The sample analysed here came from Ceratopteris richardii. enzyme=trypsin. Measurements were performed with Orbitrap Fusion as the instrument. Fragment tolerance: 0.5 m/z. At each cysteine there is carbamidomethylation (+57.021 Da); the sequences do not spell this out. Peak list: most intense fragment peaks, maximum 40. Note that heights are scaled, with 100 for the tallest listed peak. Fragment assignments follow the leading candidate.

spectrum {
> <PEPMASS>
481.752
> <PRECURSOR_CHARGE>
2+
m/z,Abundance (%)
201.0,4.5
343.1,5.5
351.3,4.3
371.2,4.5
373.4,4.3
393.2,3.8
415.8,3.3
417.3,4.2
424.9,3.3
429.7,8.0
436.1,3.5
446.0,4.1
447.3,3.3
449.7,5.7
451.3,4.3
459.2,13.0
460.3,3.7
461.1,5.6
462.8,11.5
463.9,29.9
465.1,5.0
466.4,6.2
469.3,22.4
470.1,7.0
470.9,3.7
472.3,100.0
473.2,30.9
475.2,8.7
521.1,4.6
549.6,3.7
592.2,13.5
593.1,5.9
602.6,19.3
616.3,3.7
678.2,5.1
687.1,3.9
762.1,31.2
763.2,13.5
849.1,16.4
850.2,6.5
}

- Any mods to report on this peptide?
  No, there is none to report.

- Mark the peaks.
  393.2 [y3], 521.1 [y4], 592.2 [y5], 762.1 [y7], 849.1 [y8], 201.0 [b2], 371.2 [b4], 472.3 [p-H2O²⁺], 593.1 [y5+i], 763.2 [y7+i], 850.2 [y8+i]

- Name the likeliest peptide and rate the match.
  ISGLAQMDK
Estimated probability: 99%

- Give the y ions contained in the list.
  y3, y4, y5, y7 and y8.

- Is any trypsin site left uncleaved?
  None were missed.

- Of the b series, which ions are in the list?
  b2 and b4.